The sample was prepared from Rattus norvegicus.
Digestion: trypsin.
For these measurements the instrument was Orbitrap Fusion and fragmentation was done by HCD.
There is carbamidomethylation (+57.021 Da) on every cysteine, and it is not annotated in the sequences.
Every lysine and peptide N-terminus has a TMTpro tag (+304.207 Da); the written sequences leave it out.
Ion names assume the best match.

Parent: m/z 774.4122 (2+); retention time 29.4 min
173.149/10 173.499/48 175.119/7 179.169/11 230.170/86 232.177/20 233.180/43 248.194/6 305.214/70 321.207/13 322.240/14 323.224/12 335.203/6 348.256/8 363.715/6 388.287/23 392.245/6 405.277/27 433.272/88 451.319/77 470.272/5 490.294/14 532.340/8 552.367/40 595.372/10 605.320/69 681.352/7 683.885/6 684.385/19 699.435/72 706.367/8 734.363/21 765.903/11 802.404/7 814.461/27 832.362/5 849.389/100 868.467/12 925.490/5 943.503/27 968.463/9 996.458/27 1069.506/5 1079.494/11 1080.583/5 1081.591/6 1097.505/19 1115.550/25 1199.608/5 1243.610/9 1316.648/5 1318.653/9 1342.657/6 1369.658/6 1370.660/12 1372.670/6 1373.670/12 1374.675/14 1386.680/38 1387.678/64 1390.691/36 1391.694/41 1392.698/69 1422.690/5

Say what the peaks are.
{"tag ion": 305.214, "a(1)": 405.277, "b(1)": 433.272, "y(1)": 451.319, "b(2)": 490.294, "y(2)": 552.367, "b(3)": 605.320, "y(3)": 699.435, "a(4)": 706.367, "b(4)": 734.363, "parent-NH3 2+": 765.903, "y(4)": 814.461, "b(5)-NH3": 832.362, "b(5)": 849.389, "y(5)-H2O": 925.490, "y(5)": 943.503, "a(6)": 968.463, "b(6)": 996.458, "a(7)": 1069.506, "b(7)-H2O": 1079.494, "b(7)": 1097.505, "y(7)": 1115.550}

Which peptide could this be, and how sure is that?
QGDEDFTK
Reliability: 99%